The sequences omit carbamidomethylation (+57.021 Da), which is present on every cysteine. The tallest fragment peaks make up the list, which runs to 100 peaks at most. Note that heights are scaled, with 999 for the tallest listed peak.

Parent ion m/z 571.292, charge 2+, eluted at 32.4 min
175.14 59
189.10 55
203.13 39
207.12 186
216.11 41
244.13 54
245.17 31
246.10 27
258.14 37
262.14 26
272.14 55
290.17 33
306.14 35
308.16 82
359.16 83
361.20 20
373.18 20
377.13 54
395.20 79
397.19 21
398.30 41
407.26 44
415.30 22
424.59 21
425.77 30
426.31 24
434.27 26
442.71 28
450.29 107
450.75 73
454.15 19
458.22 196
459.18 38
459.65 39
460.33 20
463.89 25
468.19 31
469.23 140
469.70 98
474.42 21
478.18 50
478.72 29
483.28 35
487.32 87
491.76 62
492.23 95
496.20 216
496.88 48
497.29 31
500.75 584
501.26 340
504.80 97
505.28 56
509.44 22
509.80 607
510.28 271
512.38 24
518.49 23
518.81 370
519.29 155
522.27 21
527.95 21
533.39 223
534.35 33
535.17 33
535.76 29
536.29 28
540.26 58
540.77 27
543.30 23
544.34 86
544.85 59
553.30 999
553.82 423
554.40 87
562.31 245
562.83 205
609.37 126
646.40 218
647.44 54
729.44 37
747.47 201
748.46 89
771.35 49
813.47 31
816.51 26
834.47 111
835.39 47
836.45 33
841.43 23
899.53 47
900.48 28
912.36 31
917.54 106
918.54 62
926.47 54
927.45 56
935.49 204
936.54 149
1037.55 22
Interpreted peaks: y2 +TS (207.12) | y3 +T (308.16) | y4 +S (395.20) | y5 +T (496.20) | y6 +L (609.37) | y10^2 (487.32) | b3 +APH (306.14) | b5 +AG (434.27) | b6 +V (533.39) | b7 +L (646.40) | b8 +T (747.47) | b9 +S (834.47) | b10 +T (935.49) | b11^2 +T (518.81) | y2-H2O (189.10) | y3-H2O (290.17) | b4-H2O (359.16) | b8-H2O (729.44) | b9-H2O (816.51) | b10-H2O (917.54) | b11-H2O^2 (509.80) | prec-H2O^2 (562.31) | b6 isotope (534.35) | b7 isotope (647.44) | b8 isotope (748.46) | b9 isotope (835.39) | b10-H2O isotope (918.54) | b10 isotope (936.54)
Sequence: APHAGVLTSTTS (99%)
Mods: none
Calculated monoisotopic mass: 1140.5775 Da
Cleavages seen: 9 of 11
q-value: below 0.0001
Protein: CRAL-TRIO domain-containing protein (AB1Y20_021017, A0AB34JK87)
Taxon: Prymnesium parvum
Precursor neutral mass: 1140.569 Da

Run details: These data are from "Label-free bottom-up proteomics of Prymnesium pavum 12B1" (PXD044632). Species of origin: Prymnesium parvum. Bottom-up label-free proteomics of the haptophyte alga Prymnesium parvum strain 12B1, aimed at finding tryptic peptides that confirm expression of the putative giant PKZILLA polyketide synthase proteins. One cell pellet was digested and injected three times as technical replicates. Experimental condition: strain: 12B1; material: lyophilized cell pellet; extract: tryptic peptides (urea/SDS lysate). The digest was prepared with trypsin. These are CID spectra acquired on Orbitrap Fusion. Fragments were measured at unit resolution, so match them within 0.5 m/z.